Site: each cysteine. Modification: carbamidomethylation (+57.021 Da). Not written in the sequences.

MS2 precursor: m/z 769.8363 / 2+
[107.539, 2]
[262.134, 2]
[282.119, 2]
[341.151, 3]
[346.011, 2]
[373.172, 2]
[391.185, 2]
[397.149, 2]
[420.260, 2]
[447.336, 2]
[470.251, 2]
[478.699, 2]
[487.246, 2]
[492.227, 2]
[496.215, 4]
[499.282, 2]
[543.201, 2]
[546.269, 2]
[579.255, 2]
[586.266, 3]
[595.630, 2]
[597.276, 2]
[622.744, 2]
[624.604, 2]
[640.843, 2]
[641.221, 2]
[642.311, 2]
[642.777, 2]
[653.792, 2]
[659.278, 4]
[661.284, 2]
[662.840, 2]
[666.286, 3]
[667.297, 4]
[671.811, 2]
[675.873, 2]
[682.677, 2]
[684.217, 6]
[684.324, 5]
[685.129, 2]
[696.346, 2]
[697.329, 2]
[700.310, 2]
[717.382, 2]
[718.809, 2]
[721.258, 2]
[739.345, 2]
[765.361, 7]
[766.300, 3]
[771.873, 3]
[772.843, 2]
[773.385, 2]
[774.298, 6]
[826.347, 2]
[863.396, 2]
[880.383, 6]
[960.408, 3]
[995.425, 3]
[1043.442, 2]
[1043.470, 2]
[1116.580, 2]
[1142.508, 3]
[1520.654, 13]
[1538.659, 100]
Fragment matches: {"391.185": "y3", "492.227": "y4", "579.255": "y5", "666.286": "y6", "765.361": "y7", "880.383": "y8", "1043.442": "y9", "1142.508": "y10", "282.119": "b3", "397.149": "b4", "496.215": "b5", "659.278": "b6", "774.298": "b7", "960.408": "b9", "373.172": "y3-18", "1538.659": "precursor"}
Interpretation: HGSDVYDVSSTEDK - 99%
Modified residues: none
Calculated mass: 1537.6532 Da
Mass error: +3.1 ppm
Share of listed intensity explained: 57%
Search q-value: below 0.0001
From protein: Membrane glycoprotein spo14 (spo14, Q10659)
Location: 162-175
Measured neutral mass: 1537.658 Da
Order not shown by the fragments: H1-S3, E12-K14

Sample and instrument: Source organism: Schizosaccharomyces pombe 927. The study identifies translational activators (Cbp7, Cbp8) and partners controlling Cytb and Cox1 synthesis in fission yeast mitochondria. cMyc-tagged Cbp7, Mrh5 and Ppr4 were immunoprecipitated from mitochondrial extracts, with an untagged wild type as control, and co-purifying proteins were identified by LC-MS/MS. Sample conditions: material: mitochondria; extract: anti-cMyc immunoprecipitate. The peptides come from proteins digested with trypsin. Mass spectrometer used: timsTOF Pro.